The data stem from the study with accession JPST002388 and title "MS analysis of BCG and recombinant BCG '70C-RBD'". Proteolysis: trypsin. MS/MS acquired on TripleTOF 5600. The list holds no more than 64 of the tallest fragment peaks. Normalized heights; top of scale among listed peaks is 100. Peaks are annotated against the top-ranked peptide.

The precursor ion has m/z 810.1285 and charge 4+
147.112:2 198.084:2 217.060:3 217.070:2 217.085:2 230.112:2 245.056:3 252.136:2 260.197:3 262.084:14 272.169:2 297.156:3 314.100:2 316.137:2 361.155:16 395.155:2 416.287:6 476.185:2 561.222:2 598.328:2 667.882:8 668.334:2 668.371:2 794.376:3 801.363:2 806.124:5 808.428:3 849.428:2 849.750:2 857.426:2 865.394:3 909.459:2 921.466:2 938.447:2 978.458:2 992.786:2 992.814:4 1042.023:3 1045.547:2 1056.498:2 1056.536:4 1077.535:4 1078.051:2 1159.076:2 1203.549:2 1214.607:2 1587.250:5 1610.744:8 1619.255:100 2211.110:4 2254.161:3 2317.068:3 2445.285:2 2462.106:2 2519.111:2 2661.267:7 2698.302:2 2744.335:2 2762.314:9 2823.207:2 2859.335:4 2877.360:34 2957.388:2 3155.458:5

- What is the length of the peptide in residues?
  A total of 28 residues.

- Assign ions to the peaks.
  {"y1": 147.11, "y2": 260.20, "y4": 416.29, "y7": 808.43, "y8": 909.46, "y9": 1056.54, "y10": 1203.55, "y18^2+": 1042.02, "y19^2+": 1077.54, "y20^2+": 1159.08, "y22^3+": 849.43, "y23": 2661.27, "y24": 2762.31, "y25": 2877.36, "y26^3+": 992.81, "b2": 262.08, "b3": 361.16, "b4": 476.19, "y19-64^2+": 1045.55, "y21-17^2+": 1214.61, "y24-18": 2744.34, "y25-18": 2859.34, "b2-17": 245.06, "b3-64": 297.16, "precursor^2+": 1619.26}

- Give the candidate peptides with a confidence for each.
  M[+15.9949]NVDTDTQYAFTRPIAGHM[+15.9949]FTNYDGVLK
Match confidence: 99%

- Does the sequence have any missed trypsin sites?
  Missed sites: 0.

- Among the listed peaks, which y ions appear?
  y1, y2, y4, y7, y8, y9, y10, y18, y19, y20, y22, y23, y24, y25 and y26.